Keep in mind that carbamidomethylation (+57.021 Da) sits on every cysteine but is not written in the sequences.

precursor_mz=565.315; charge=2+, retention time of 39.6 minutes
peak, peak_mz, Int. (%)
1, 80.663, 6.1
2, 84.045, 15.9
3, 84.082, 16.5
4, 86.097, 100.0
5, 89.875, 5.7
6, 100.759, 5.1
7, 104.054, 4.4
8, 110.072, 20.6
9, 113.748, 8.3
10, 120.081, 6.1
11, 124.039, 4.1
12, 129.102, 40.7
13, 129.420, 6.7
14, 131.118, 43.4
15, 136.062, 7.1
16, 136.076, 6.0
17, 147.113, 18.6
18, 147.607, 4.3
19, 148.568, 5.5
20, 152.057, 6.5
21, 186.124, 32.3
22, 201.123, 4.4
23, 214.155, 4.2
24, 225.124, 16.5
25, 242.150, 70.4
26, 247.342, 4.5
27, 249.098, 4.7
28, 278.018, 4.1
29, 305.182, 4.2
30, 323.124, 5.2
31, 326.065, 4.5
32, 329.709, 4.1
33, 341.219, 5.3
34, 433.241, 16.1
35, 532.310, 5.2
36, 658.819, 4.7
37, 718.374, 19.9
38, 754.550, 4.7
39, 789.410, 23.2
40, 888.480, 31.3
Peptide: LQVAGEVGATGK
How sure: 99%
Other candidates: none close
Modified residues: none | Calculated mass: 1128.6139 Da | Intensity explained: 70% | Bond coverage: 7 of 11 | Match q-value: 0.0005 | Neutral mass: 1128.615 Da | Stretches of unproven order: L1-Q2, G5-E6, G8-A9, T10-G11
Fragment matches: 84.045 = Imm-E-H2O | 84.082 = Imm-K-NH3 | 86.097 = Imm-L/I | 129.102 = y1-H2O | 147.113 = y1 | 186.124 = y2-H2O | 214.155 = a2 | 225.124 = b2-NH3 | 242.150 = b2 | 305.182 = y3 | 341.219 = b3 | 433.241 = y5 | 532.310 = y6 | 718.374 = y8 | 789.410 = y9 | 888.480 = y10

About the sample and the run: The peptides result from digestion with trypsin. The instrument in this experiment was Q Exactive.